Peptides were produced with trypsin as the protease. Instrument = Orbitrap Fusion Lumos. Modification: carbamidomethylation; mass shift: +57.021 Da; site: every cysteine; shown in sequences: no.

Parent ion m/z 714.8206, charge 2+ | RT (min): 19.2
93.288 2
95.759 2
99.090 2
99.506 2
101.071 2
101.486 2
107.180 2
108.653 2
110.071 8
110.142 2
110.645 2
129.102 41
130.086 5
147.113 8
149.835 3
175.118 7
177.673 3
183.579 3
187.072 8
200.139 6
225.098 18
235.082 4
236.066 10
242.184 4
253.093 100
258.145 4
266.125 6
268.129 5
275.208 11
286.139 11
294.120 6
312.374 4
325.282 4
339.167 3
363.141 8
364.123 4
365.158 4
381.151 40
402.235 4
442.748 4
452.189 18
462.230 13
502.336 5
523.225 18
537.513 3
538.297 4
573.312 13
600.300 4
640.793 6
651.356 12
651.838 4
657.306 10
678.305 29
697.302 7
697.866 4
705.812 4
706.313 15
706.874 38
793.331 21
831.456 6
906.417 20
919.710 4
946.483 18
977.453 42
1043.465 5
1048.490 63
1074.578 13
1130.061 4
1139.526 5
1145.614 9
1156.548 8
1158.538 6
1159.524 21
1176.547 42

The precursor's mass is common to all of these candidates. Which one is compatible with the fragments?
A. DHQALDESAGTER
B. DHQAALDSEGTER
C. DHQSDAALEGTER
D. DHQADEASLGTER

B

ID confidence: 99%
Annotation: immonium Q = 101.07 | immonium H = 110.07 | y1+ = 175.12 | int(EG) = 187.07 | a2+ = 225.10 | b2-H2O+ = 235.08 | b2+ = 253.09 | int(HQ) = 266.13 | b3-H2O+ = 363.14 | b3-NH3+ = 364.12 | b3+ = 381.15 | b4+ = 452.19 | y4+ = 462.23 | b5+ = 523.23 | y12++ = 657.31 | y6+ = 678.31 | prec-H2O++ = 705.81 | prec-NH3++ = 706.31 | y7+ = 793.33 | y8+ = 906.42 | y9+ = 977.45 | y10+ = 1048.49 | y11-H2O+ = 1158.54 | y11-NH3+ = 1159.52 | y11+ = 1176.55